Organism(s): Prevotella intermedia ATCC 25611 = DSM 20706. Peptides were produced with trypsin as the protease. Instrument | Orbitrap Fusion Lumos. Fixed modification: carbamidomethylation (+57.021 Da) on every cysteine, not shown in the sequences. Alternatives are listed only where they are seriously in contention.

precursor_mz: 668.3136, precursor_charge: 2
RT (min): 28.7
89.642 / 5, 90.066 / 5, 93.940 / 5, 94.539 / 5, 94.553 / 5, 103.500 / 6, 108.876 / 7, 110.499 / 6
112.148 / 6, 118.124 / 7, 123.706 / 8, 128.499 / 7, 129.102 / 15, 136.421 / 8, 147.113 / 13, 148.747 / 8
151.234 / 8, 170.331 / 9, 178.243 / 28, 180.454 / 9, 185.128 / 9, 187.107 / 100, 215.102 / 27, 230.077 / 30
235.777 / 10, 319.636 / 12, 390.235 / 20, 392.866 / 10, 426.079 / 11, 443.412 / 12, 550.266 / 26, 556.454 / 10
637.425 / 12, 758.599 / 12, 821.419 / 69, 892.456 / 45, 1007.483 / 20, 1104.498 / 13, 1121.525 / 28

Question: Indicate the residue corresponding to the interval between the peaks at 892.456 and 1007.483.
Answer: For a gap of 115.027, the match is aspartate (D), with residue mass 115.027.

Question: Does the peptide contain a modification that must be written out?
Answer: No modifications to list.

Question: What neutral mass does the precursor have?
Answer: Multiplying (m/z − 1.00728) by 2 gives a neutral mass of 1334.613 Da.

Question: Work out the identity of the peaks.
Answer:
m/z 147.113: y1 +K
m/z 390.235: y4 +GSV
m/z 550.266: y5 +C
m/z 821.419: y8 +GTL
m/z 892.456: y9 +A
m/z 1007.483: y10 +D
m/z 1121.525: y11 +N
m/z 215.102: b2 +DV
m/z 129.102: y1-H2O
m/z 1104.498: y11-NH3
m/z 187.107: a2
m/z 230.077: internal ND

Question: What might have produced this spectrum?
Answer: DVNDAGTLCGSVK
Reliability: 99%